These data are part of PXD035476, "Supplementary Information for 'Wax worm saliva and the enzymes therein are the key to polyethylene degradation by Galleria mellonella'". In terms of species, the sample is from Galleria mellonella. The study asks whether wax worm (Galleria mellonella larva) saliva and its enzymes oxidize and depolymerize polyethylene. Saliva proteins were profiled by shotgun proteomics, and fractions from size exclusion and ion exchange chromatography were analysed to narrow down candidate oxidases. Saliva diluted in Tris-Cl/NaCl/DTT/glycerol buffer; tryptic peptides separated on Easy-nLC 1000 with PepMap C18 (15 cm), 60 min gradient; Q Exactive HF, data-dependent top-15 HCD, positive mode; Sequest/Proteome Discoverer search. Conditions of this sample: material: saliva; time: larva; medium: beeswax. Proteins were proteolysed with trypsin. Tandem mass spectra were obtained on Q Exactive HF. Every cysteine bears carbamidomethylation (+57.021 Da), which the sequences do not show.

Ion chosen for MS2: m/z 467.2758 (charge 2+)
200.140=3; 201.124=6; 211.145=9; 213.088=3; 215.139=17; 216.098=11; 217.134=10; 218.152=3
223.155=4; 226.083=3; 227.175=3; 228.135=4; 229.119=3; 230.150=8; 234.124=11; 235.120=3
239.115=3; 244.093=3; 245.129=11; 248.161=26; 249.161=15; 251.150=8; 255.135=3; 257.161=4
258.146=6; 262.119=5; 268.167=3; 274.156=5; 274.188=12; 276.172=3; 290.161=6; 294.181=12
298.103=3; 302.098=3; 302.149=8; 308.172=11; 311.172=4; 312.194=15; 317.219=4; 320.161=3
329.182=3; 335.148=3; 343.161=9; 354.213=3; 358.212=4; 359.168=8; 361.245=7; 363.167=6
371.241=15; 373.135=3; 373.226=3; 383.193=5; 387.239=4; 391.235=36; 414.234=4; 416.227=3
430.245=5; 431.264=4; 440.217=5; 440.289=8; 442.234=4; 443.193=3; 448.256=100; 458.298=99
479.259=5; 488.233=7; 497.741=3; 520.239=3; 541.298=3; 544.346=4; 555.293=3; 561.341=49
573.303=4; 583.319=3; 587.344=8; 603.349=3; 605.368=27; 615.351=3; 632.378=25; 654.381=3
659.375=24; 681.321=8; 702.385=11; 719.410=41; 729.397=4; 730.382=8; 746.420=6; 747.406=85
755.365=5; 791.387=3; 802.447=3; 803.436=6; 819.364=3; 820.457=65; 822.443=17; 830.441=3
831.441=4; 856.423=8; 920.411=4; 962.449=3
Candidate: ITNFPLTK
Est. probability: 99%
Elemental formula: C44H72N10O12
Bond coverage: 6 of 7
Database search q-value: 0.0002
Protein's organism: Galleria mellonella
Neutral mass: 932.537 Da
Order not shown by the fragments: T7-K8
Assignments:
215.139	b2
230.150	y2-H2O
248.161	y2
294.181	y5-H2O^2+
311.172	b3-H2O
312.194	internal-PLT
329.182	b3
358.212	internal-FPL
361.245	y3
363.167	internal-TNF
440.289	y4-H2O
458.298	y4
555.293	b5-H2O
573.303	b5
605.368	y5
702.385	y6-NH3
719.410	y6
802.447	y7-H2O
803.436	y7-NH3
820.457	y7